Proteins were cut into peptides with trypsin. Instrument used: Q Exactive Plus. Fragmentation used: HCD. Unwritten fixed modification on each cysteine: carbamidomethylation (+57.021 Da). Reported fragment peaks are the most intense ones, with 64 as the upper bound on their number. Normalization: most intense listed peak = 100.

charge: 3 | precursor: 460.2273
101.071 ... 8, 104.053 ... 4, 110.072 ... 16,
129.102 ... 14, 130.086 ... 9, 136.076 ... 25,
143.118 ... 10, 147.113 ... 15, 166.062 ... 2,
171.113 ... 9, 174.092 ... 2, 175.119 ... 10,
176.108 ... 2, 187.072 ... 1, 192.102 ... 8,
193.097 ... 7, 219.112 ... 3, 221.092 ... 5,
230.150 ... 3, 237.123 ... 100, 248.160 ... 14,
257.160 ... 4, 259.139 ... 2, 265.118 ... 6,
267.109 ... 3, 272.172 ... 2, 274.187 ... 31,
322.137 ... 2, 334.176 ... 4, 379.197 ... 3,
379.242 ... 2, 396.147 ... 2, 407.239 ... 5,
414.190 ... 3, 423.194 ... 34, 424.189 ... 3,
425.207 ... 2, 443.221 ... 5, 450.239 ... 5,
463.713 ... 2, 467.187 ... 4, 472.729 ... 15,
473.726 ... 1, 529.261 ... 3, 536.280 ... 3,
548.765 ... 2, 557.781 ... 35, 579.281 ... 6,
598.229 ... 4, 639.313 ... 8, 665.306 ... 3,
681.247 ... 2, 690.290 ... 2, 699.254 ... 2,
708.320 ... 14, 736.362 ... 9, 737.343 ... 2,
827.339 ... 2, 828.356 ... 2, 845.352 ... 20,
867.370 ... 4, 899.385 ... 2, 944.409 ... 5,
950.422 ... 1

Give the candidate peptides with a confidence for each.
TYGLVHEEAMTK
Certainty: 0.99
Competing matches: none found

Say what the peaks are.
m/z 104.053: immonium M
m/z 110.072: immonium H
m/z 129.102: y1-H2O
m/z 130.086: y1-NH3
m/z 136.076: immonium Y
m/z 143.118: int(GL-CO)
m/z 147.113: y1
m/z 171.113: int(GL)
m/z 193.097: int(YG-CO)
m/z 221.092: int(YG)
m/z 230.150: y2-H2O
m/z 237.123: a2
m/z 248.160: y2
m/z 265.118: b2
m/z 267.109: int(HE)
m/z 322.137: b3
m/z 334.176: int(YGL)
m/z 379.197: y3
m/z 407.239: int(GLVH)
m/z 414.190: y7-H2O^2
m/z 423.194: y7^2
m/z 450.239: y4
m/z 467.187: int(HEEA)
m/z 472.729: y8^2
m/z 557.781: y10^2
m/z 579.281: y5
m/z 639.313: y11^2
m/z 708.320: y6
m/z 828.356: y7-NH3

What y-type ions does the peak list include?
y1, y2, y3, y4, y5, y6, y7, y8, y10 and y11.